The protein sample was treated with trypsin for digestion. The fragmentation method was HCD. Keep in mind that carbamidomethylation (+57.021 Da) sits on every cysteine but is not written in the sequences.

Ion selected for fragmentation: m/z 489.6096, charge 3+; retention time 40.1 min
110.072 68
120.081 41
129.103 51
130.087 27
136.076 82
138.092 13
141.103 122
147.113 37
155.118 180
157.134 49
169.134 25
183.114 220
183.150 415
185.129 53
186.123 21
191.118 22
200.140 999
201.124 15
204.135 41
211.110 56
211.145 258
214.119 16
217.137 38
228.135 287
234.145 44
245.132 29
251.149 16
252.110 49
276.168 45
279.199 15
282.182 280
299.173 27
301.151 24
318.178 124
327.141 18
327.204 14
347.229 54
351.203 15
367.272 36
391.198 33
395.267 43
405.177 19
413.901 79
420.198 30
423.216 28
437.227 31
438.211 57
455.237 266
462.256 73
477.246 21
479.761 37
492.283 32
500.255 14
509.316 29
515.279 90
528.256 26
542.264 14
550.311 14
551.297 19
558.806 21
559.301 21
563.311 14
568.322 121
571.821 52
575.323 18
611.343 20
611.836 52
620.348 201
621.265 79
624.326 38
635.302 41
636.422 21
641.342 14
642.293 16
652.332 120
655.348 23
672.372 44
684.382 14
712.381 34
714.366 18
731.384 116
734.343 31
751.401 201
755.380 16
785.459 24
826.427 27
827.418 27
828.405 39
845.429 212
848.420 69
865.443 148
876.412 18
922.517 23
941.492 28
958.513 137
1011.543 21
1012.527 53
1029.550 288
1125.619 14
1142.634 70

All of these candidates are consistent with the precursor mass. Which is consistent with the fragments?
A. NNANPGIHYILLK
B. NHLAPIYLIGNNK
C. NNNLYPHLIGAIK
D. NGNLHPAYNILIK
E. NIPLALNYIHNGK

Option E: NIPLALNYIHNGK. Matched fragment ions of the b and y series: 1 for A, 3 for B, 1 for C, 1 for D and 17 for E.

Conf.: secure
Fragment ions: a2 at 200.140, int. IP-CO at 183.150, y9 at 1029.550, b2 at 228.135, int. PLA at 282.182, y4 at 455.237, int. IP at 211.145, y7 at 845.429, y11++ at 620.348, y8 at 958.513, y3 at 318.178, y5 at 568.322, y6 at 731.384, y9++ at 515.279, imm Y at 136.076, y11+++ at 413.901, y10 at 1142.634, imm H at 110.072, y4-NH3 at 438.211, b2-NH3 at 211.110, y9-NH3 at 1012.527, int. LA at 185.129, y10++ at 571.821, y11-NH3++ at 611.836, y1-H2O at 129.103, int. HN at 252.110, int. LA-CO at 157.134, int. PLALNY at 672.372, int. IPLA at 395.267, y2 at 204.135, y7-NH3 at 828.405, y1 at 147.113, y8++ at 479.761, int. LNY at 391.198, b5-NH3 at 492.283, y4-H2O at 437.227, y7++ at 423.216, y8-NH3 at 941.492, y1-NH3 at 130.087, int. ALN at 299.173, int. NYIH at 528.256, y3-NH3 at 301.151, y2-H2O at 186.123, y5-NH3 at 551.297, b10++ at 575.323, int. IH at 251.149, y10-NH3++ at 563.311